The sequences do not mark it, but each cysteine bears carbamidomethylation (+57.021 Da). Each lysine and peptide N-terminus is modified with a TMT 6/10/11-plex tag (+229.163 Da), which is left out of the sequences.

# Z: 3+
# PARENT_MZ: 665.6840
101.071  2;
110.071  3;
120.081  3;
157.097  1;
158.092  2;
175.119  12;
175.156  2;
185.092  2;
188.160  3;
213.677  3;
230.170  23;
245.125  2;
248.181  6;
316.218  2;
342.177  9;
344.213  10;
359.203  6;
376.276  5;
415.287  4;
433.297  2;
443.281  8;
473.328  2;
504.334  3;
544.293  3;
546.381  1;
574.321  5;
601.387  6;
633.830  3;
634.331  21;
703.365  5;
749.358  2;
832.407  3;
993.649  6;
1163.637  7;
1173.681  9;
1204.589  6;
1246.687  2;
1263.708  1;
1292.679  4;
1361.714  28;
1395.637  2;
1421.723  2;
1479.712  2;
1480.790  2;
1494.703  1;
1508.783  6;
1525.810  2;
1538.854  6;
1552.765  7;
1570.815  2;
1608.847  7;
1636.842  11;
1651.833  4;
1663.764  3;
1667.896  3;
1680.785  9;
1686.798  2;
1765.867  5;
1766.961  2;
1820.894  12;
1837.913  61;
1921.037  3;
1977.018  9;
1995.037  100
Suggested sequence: NVMEEGKDFQPSR 0.99
Modified residues: only the fixed ones
Elemental formula: C80[13C]8H141N21[15N]2O27S
Bonds covered: 10 of 12
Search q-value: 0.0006
Protein match: Coatomer subunit beta' (COPB2, P35606)
Location: 834-846
Fragment ions: 1995.037 = p, 1361.714 = b8, 230.170 = whole tag, 634.331 = y5, 175.119 = y1, 1636.842 = b10, 344.213 = b1, 342.177 = y3-17, 443.281 = b2, 1163.637 = y8, 1552.765 = y11, 1608.847 = a10, 359.203 = y3, 1508.783 = b9, 703.365 = b4, 574.321 = b3, 1651.833 = y12, 415.287 = a2, 1292.679 = y9, 120.081 = F immonium, 832.407 = b5, 1421.723 = y10, 316.218 = a1, 158.092 = y1-17, 1246.687 = b7, 245.125 = y2-17, 1480.790 = a9, 749.358 = y6, 101.071 = Q immonium

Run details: The sample was prepared from Homo sapiens. Sample conditions: material: esophageal biopsy; multiplexed: Barrett's esophagus, paired adjacent normal and non-Barrett's control biopsies. Enzyme used for proteolysis: trypsin. Spectra from Q Exactive HF-X. Fragment peaks have been charge-reduced to 1+ wherever their charge could be determined.